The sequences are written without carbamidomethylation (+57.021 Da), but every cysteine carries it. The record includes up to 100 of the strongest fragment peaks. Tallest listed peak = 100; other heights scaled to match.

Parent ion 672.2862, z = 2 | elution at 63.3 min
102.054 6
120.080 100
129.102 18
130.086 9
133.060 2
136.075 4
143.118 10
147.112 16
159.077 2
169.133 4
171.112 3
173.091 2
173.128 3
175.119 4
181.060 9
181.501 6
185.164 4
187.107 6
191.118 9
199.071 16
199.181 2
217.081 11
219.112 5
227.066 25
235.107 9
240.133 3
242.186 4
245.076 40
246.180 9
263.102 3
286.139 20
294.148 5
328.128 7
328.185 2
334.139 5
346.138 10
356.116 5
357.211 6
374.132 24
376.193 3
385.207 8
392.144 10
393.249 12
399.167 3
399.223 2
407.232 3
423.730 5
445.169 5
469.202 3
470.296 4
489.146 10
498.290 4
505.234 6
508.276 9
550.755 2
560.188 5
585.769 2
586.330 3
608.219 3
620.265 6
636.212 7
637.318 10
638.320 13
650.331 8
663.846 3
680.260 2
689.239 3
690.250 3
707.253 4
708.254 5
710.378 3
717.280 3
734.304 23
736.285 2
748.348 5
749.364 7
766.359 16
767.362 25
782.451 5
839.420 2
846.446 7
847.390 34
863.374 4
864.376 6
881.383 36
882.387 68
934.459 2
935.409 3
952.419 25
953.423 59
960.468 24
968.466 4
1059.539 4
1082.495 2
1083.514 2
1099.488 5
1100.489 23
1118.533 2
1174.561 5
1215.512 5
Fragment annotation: 147.112 y1+, 246.180 y2+, 393.249 y3+, 508.276 y4+, 637.318 y5+, 766.359 y6+, 881.383 y7+, 952.419 y8+, 1099.488 y9+, 245.076 b2+, 392.144 b3+, 707.253 b6+, 129.102 y1-H2O+, 130.086 y1-NH3+, 748.348 y6-H2O+, 863.374 y7-H2O+, 227.066 b2-H2O+, 374.132 b3-H2O+, 445.169 b4-H2O+, 689.239 b6-H2O+, 102.054 a1+, 217.081 a2+, 334.139 internal-DFA, 489.146 internal-DEED, 120.080 immonium F
Proposed peptide: EDFADEEDFVK (confident, 99%)
PTMs: none
Molecular formula: C59H82N12O24
Backbone bonds with an ion: 9 of 10
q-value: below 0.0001
From protein: Lycopene epsilon cyclase (KIW84_013864, A0A9D5GYP2)
Protein's organism: Pisum sativum

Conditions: Sample organism: Lathyrus oleraceus. Experimental condition: material: chloroplast membrane fraction; extract: sucrose gradient membrane fraction, in-gel tryptic digest. Proteins were subjected to digestion with trypsin. Which instrument? Orbitrap Eclipse.